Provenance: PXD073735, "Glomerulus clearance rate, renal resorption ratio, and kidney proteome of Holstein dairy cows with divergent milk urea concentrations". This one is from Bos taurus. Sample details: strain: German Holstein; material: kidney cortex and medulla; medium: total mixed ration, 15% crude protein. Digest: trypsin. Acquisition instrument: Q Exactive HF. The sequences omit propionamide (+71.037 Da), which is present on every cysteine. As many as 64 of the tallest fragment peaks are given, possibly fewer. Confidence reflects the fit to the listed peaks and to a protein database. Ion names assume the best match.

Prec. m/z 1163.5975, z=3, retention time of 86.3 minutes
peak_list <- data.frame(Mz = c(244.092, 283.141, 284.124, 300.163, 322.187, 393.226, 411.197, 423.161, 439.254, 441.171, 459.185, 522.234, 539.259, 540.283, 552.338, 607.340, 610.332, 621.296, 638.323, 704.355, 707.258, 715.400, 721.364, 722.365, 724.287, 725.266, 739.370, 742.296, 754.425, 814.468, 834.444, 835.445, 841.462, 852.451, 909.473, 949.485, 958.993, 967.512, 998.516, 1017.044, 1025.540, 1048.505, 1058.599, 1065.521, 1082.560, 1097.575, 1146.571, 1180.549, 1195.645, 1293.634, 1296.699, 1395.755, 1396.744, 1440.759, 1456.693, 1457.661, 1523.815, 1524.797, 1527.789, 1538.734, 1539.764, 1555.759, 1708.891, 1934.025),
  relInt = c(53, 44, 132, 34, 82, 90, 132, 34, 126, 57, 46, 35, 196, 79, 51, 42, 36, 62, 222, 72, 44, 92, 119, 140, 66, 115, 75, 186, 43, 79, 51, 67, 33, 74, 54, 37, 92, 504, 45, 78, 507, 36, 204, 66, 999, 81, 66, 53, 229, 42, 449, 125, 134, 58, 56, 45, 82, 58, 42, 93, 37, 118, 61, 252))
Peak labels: b2 (244.092) | PQG internal (283.141) | PGE internal (284.124) | y2 (322.187) | y3 (393.226) | PQGQ internal (411.197) | PLLD internal (439.254) | b4-H2O (441.171) | b4 (459.185) | PQGQQ internal (539.259) | PLLDI internal (552.338) | PGEPLL internal (607.340) | PQGQQV internal (638.323) | PLLDIY internal (715.400) | b7-H2O (724.287) | b7-NH3 (725.266) | b7 (742.296) | y6 (754.425) | y7 (841.462) | y18-NH3++ (958.993) | y18++ (967.512) | y19++ (1017.044) | y9 (1025.540) | b10-NH3 (1048.505) | b10 (1065.521) | y10 (1082.560) | b11 (1180.549) | y11 (1195.645) | b12 (1293.634) | y12 (1296.699) | y13 (1395.755) | b13 (1456.693) | y14 (1523.815) | b14-NH3 (1538.734) | b14 (1555.759) | y16 (1708.891) | y18 (1934.025)
Shortlist:
#1 ENTNPGEPLLDIYVPQGQQVTLGPSSTLFAFR (prob. 99%)
Molecular formula: C157H242N40O50
Error: +2.4 ppm
Backbone bonds with an ion: 19 of 31
Source protein: Cadherin-related family member 5 (CDHR5, A7E2Z4)
Protein positions: 34-65
Protein's organism: Bos taurus
Measured neutral mass: 3487.771 Da
Residues the ladder does not order: E1-N2, T3-N4, P5-E7, P8-L10, P15-Q16, G17-Q18, P24-S25, T27-F29, F31-R32